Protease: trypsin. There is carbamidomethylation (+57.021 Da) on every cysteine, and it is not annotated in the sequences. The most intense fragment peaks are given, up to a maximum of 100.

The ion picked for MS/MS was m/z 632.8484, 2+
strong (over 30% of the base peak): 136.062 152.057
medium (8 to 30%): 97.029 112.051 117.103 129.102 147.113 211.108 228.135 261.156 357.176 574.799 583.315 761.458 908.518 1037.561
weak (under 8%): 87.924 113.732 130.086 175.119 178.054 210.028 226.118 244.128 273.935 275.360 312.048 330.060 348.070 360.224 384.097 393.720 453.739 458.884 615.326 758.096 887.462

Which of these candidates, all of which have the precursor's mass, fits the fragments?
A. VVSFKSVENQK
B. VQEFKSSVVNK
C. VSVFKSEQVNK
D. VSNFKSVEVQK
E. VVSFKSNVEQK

It is B, VQEFKSSVVNK.

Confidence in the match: 99%
Explained peaks:
* 129.102 = y1-18
* 228.135 = b2
* 1037.561 = y9
* 261.156 = y2
* 211.108 = b2-17
* 908.518 = y8
* 357.176 = b3
* 574.799 = y10-17(2+)
* 147.113 = y1
* 761.458 = y7
* 583.315 = y10(2+)
* 244.128 = y2-17
* 887.462 = b8-18
* 130.086 = y1-17
* 360.224 = y3